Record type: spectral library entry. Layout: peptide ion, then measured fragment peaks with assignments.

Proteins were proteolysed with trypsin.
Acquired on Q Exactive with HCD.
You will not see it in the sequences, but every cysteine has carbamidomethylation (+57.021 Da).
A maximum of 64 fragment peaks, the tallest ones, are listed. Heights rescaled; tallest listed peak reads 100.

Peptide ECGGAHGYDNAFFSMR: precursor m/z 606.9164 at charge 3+
{129.066, 28} (int. GA)
{130.065, 6}
{133.086, 7}
{136.075, 7} (Y immonium)
{147.076, 6}
{149.045, 7}
{158.092, 4} (y1-17)
{159.092, 26}
{165.076, 6}
{167.056, 19}
{175.119, 19} (y1)
{181.060, 9}
{221.084, 14}
{225.043, 48}
{226.043, 5}
{227.021, 5}
{230.077, 5} (int. DN)
{233.128, 9}
{239.095, 69}
{240.095, 7}
{244.074, 18}
{261.123, 6}
{263.074, 8}
{267.148, 7}
{272.069, 12} (b2-18)
{289.133, 6} (y2-17)
{290.081, 5} (b2)
{295.103, 17}
{295.150, 9}
{299.062, 31}
{313.112, 8}
{323.146, 10} (int. GGAH)
{329.090, 6} (b3-18)
{369.122, 6}
{376.163, 6} (y3-17)
{380.168, 5}
{393.191, 48} (y3)
{515.235, 5}
{522.248, 5} (y4-18)
{523.236, 9} (y4-17)
{540.260, 100} (y4)
{557.703, 9} (b11-18^2+)
{594.206, 13} (b6-18)
{651.229, 5} (b7-18)
{658.259, 14}
{672.793, 8} (y11^2+)
{673.411, 6}
{687.328, 69} (y5)
{758.370, 12} (y6)
{765.339, 7} (y14^2+)
{765.829, 7}
{772.297, 8}
{783.342, 5}
{786.299, 5}
{814.296, 15} (b8-18)
{854.422, 7}
{872.405, 11} (y7)
{929.321, 15} (b9-18)
{953.488, 4}
{987.438, 6} (y8)
{1043.359, 28} (b10-18)
{1114.400, 11} (b11-18)
{1132.410, 6} (b11)
{1207.532, 15} (y10)
Conf.: 0.99

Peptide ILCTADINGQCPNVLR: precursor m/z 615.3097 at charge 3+
{129.067, 3}
{129.103, 3}
{133.044, 18} (C(cam) immonium)
{136.077, 3}
{157.135, 2}
{171.078, 3}
{172.072, 5} (int. NG)
{175.120, 16} (y1)
{185.094, 3}
{186.089, 4} (int. GQ)
{199.181, 21} (a2)
{201.124, 6}
{212.103, 6} (int. PN)
{227.176, 11} (b2)
{228.136, 3} (int. IN)
{234.092, 3} (int. CT-28)
{244.076, 4} (int. CT-18)
{262.086, 5} (int. CT)
{274.124, 4} (int. LC)
{283.106, 6}
{285.157, 3} (int. ING)
{288.119, 5} (int. TAD)
{288.204, 12} (y2)
{299.687, 9} (y5^2+)
{311.171, 7} (int. PNV)
{315.112, 6} (int. CTA-18)
{333.124, 3} (int. CTA)
{339.133, 3}
{370.701, 3}
{379.705, 3} (y6^2+)
{387.208, 8} (b3)
{387.270, 5} (y3)
{396.190, 4}
{397.248, 3}
{401.205, 3} (int. TADI)
{430.144, 4}
{446.212, 3} (int. LCTA)
{448.152, 22} (int. CTAD)
{484.291, 4} (y4-17)
{485.309, 7}
{488.258, 3} (b4)
{501.316, 11} (y4)
{543.232, 3}
{561.239, 8}
{565.303, 3}
{581.342, 7} (y5-17)
{598.370, 100} (y5)
{656.306, 5} (b6-18)
{674.321, 18} (b6)
{741.383, 5}
{742.341, 8}
{743.354, 4}
{758.401, 53} (y6)
{787.399, 3} (b7)
{855.425, 4}
{886.458, 6} (y7)
{926.459, 4} (y8-17)
{943.481, 15} (y8)
{983.488, 3}
{1002.513, 3}
{1022.492, 3}
{1023.486, 4}
{1040.504, 4} (y9-17)
{1057.524, 7} (y9)
Conf.: 0.99

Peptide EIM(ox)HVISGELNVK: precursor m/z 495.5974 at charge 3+
{109.029, 13}
{110.072, 28} (H immonium)
{120.081, 48}
{129.066, 20}
{129.103, 36} (y1-18)
{130.087, 18} (y1-17)
{136.076, 58}
{143.118, 70}
{147.113, 24} (y1)
{159.077, 15}
{159.113, 55}
{173.129, 23}
{175.120, 20}
{180.102, 37}
{183.066, 15}
{185.093, 13}
{187.072, 17}
{187.108, 23}
{197.129, 61}
{201.124, 14}
{209.140, 13}
{215.140, 30} (a2)
{228.135, 25}
{246.182, 15} (y2)
{256.202, 25}
{258.651, 16}
{274.105, 15} (int. SGE)
{276.102, 14}
{285.102, 15}
{290.650, 45}
{311.106, 12}
{347.192, 27}
{360.225, 25} (y3)
{372.159, 16} (b3-18)
{372.704, 12}
{410.176, 14}
{411.179, 14}
{435.234, 15}
{445.221, 12}
{469.259, 12}
{473.310, 40} (y4)
{481.225, 18}
{509.220, 66} (b4-18)
{515.330, 27}
{534.304, 21}
{580.294, 38}
{582.211, 27}
{582.296, 13}
{600.301, 12}
{602.353, 12} (y5)
{605.345, 46}
{608.287, 94} (b5-18)
{617.329, 12}
{644.394, 12}
{659.372, 46} (y6)
{709.328, 59}
{721.372, 14} (b6-18)
{728.397, 12} (y7-18)
{730.412, 32}
{745.275, 14}
{746.407, 100} (y7)
{805.458, 58}
{822.409, 19}
{859.488, 13} (y8)
Conf.: 0.99

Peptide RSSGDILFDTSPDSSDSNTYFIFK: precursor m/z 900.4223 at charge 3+
{185.091, 7} (int. SP)
{187.145, 11}
{213.086, 12} (int. PD)
{215.138, 18}
{235.492, 7}
{261.161, 7} (int. LF)
{263.102, 13} (int. FD)
{279.035, 8}
{286.102, 9}
{294.182, 29} (y2)
{317.562, 8}
{335.994, 8}
{346.139, 17}
{372.792, 10}
{502.171, 13}
{503.220, 37} (b5)
{526.264, 15}
{547.271, 11}
{554.331, 18} (y4)
{581.285, 12} (b11-18^2+)
{581.772, 13} (b11-17^2+)
{616.303, 54} (b6)
{701.389, 17}
{717.398, 11} (y5)
{729.389, 100} (b7)
{756.677, 12}
{760.849, 20} (y13^2+)
{813.338, 13}
{876.458, 34} (b8)
{932.485, 12} (y7)
{991.487, 39} (b9)
{1019.525, 15} (y8)
{1092.536, 17} (b10)
{1134.549, 18} (y9)
{1151.555, 25}
{1161.563, 17} (b11-18)
{1162.538, 14} (b11-17)
{1179.562, 42} (b11)
{1180.534, 17}
{1221.582, 18} (y10)
{1520.690, 37} (y13)
{1620.510, 17}
Conf.: 0.99

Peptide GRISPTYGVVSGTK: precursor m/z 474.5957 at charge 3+
{109.029, 2}
{110.072, 2}
{115.087, 3}
{119.050, 5}
{120.081, 2}
{129.103, 18} (y1-18)
{130.087, 5} (y1-17)
{136.076, 100} (Y immonium)
{147.114, 9} (y1)
{157.098, 6} (int. GV)
{171.114, 4} (int. PT-28)
{171.150, 2} (int. VV-28)
{181.098, 2} (int. PT-18)
{183.066, 4}
{185.093, 2} (int. SP)
{187.108, 4} (int. VS)
{197.104, 3} (b2-17)
{199.109, 3} (int. PT)
{199.144, 3} (int. VV)
{214.131, 5} (b2)
{221.093, 4} (int. YG)
{230.151, 2} (y2-18)
{242.156, 5}
{247.149, 4} (b5-18^2+)
{248.161, 7} (y2)
{256.152, 5} (b5^2+)
{283.675, 16}
{297.673, 3} (b6-18^2+)
{305.182, 13} (y3)
{306.678, 3} (b6^2+)
{320.162, 3} (int. YGV)
{365.206, 8}
{374.206, 5} (y4-18)
{379.205, 3} (b7-18^2+)
{386.253, 2} (a4)
{392.215, 40} (y4)
{396.236, 3} (b4-18)
{401.716, 6}
{407.715, 3} (b8-18^2+)
{414.247, 26} (b4)
{416.722, 3} (b8^2+)
{462.272, 2}
{491.284, 42} (y5)
{510.798, 6}
{532.291, 2}
{568.318, 11}
{576.329, 2}
{584.354, 11} (a6)
{590.353, 14} (y6)
{594.338, 31} (b6-18)
{612.348, 38} (b6)
{629.364, 3} (y7-18)
{647.374, 56} (y7)
{654.391, 2}
{747.413, 5} (a7)
{775.407, 4} (b7)
{802.423, 6}
{804.437, 5} (a8)
{810.437, 19} (y8)
{814.428, 5} (b8-18)
{815.420, 2}
{832.433, 19} (b8)
{903.507, 2} (a9)
{931.498, 3} (b9)
Conf.: 0.99